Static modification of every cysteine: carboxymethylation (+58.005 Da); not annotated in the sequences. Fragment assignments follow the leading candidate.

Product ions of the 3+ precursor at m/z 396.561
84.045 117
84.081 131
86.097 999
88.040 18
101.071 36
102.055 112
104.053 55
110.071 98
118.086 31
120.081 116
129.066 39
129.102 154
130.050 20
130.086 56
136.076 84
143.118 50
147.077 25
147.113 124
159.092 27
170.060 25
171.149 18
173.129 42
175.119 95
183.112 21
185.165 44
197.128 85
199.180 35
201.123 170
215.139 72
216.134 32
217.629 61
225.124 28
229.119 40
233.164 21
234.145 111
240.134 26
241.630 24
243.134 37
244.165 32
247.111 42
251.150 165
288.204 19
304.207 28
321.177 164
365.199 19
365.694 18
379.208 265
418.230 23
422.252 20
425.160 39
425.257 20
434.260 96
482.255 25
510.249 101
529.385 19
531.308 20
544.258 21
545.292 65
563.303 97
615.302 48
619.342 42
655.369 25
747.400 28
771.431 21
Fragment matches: immonium L/I at 86.097, a2 at 201.123, immonium Q-NH3 at 84.045, immonium H at 110.071, y1 at 175.119, y4-NH3 at 545.292, y5 at 619.342, b2 at 229.119, immonium Q at 101.071, y6 at 747.400, y3 at 425.257, y2 at 288.204, a1 at 88.040, y6-NH3++ at 365.694
Proposed sequence: DLVLQGHHIR - 55%

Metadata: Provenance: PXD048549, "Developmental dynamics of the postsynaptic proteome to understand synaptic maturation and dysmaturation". Organisms in this study: Callithrix jacchus and Mus musculus. The study tracks how the protein composition of the postsynaptic density changes during brain development in mice (2 to 12 weeks) and common marmosets (0 to 24 months) using label-free proteomics of purified postsynaptic density fractions. This dataset holds a single marmoset brain run, so it supports no within-dataset comparison. For digestion, trypsin was used. Fragmentation: HCD; instrument: Q Exactive HF-X.